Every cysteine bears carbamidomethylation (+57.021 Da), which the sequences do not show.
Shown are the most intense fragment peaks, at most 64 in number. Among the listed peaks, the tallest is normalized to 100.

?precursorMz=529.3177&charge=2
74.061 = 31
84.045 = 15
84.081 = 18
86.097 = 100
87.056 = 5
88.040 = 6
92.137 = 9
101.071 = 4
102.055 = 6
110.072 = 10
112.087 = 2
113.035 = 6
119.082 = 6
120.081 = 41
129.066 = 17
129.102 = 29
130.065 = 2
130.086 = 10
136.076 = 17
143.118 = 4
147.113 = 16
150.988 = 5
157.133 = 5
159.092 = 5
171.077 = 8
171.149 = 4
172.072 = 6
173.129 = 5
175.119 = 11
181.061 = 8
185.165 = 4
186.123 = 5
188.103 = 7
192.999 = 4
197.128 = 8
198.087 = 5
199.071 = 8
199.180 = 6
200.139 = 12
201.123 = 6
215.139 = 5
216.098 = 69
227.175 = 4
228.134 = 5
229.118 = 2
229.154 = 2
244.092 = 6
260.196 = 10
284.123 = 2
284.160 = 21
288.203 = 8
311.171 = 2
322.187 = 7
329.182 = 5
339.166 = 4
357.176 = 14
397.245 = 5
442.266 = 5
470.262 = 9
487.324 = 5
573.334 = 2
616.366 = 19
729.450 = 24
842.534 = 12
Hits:
1. TNILENLLK | 0.99
Modified residues: none | Molecular formula: C47H84N12O15 | Theoretical neutral mass: 1056.6179 Da | Error: +2.8 ppm | Matched intensity: 64% | Bond coverage: 6 of 8 | Protein match: Histidinol dehydrogenase (hisD, C7G7R8) | Protein positions: 12-20 | Taxon: Roseburia intestinalis | Observed mass: 1056.621 Da
Ions assigned: a1 (74.061); Imm-E-18 (84.045); Imm-K-17 (84.081); Imm-L/I (86.097); Imm-N (87.056); Imm-E (102.055); y1-18 (129.102); y1-17 (130.086); y1 (147.113); a2 (188.103); b2-18 (198.087); b2-17 (199.071); internal IL-28 (199.180); internal NI-28 (200.139); b2 (216.098); internal IL (227.175); internal NI (228.134); internal EN (244.092); y2 (260.196); b3-18 (311.171); b3 (329.182); internal LEN-18 (339.166); internal LEN (357.176); b4 (442.266); internal NILE (470.262); y4 (487.324); y5 (616.366); y6 (729.450); y7 (842.534)

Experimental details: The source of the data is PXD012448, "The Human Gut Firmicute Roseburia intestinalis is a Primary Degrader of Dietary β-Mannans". The sample is from Roseburia intestinalis L1-82. The sample: strain: L1-82; genome: PRJNA30005; medium: YCFA with 0.5% acetylated galactoglucomannan; time: mid-exponential phase. Digestion of the proteins employed trypsin. These are HCD spectra acquired on Q Exactive.